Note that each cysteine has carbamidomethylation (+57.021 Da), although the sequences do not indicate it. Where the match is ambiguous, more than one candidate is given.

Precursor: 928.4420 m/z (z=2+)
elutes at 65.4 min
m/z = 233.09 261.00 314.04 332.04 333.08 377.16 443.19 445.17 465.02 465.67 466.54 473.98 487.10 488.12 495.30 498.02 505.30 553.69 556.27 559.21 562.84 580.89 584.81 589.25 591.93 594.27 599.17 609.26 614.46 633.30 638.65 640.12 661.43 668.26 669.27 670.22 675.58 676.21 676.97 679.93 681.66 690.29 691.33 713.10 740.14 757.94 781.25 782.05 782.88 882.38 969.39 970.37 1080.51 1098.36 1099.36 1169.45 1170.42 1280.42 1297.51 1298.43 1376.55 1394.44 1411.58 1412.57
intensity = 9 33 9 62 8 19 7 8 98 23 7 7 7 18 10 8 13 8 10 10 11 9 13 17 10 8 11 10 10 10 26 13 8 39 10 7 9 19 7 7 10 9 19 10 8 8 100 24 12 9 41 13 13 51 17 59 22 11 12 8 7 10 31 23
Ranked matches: {"MEALNQAESTIYQTEK": "very strong, 99%"}
Chemical formula: C78H126N20O30S | Precursor mass error: +1.3 ppm | Explained intensity: 52% | Backbone bonds with an ion: 12 of 15 | Protein: Chaperone protein DnaK (dnaK, D6GR87) | Taxon: Filifactor alocis | Measured neutral mass: 1854.869 Da | Order taken from the database: M1-E2, T14-K16
Annotated peaks: 233.09 is a2 | 261.00 is b2 | 314.04 is b3-H2O | 332.04 is b3 | 377.16 is y3 | 445.17 is b4 | 487.10 is y4-H2O | 488.12 is y4-NH3 | 505.30 is y4 | 559.21 is b5 | 668.26 is y5 | 740.14 is b7-H2O | 781.25 is y6 | 882.38 is y7 | 969.39 is y8 | 970.37 is y8 iso1 | 1098.36 is y9 | 1099.36 is y9 iso1 | 1169.45 is y10 | 1297.51 is y11 | 1298.43 is y11 iso1 | 1411.58 is y12 | 1412.57 is y12 iso1

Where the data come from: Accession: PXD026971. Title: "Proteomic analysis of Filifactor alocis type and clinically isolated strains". In terms of species, the sample is from Filifactor alocis. The sample: material: cells; medium: fastidious anaerobe agar; time: 3 days; extract: tryptic digest (PreOmics iST). Protease for the digest: trypsin. The spectra come from Orbitrap Fusion, and fragmentation was by HCD. Fragment m/z values are accurate only to about 0.5.